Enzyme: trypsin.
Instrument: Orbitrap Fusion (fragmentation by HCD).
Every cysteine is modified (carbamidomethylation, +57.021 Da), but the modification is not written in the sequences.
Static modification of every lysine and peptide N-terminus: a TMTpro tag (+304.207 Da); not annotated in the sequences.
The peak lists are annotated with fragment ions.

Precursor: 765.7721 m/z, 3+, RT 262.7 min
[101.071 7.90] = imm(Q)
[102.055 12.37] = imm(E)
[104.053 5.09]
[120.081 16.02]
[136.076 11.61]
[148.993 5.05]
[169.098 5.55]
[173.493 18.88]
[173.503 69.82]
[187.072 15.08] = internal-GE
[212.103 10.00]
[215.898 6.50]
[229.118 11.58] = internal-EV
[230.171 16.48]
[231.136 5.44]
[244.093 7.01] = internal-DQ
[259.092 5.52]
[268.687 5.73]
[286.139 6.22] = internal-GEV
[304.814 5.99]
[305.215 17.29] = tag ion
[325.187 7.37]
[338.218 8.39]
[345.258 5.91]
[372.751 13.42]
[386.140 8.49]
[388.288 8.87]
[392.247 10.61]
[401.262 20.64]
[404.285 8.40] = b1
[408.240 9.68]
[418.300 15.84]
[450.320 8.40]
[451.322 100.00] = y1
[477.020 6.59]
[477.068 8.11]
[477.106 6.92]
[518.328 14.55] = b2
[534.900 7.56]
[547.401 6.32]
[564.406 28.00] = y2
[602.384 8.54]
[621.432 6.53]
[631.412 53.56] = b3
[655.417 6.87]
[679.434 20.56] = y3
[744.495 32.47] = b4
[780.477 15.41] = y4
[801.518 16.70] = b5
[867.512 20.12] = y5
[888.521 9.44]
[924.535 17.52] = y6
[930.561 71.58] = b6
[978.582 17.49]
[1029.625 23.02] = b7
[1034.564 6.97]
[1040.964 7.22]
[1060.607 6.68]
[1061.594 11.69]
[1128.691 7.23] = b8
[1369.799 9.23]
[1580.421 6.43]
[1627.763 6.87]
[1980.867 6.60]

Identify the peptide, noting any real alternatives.
VNIIGEVVDQGSTDLK (0.99)

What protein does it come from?
Gamma-adducin (Add3, Q9QYB5), residues 192 to 207.

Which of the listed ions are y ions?
y1, y2, y3, y4, y5 and y6.

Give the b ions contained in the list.
b1, b2, b3, b4, b5, b6, b7 and b8.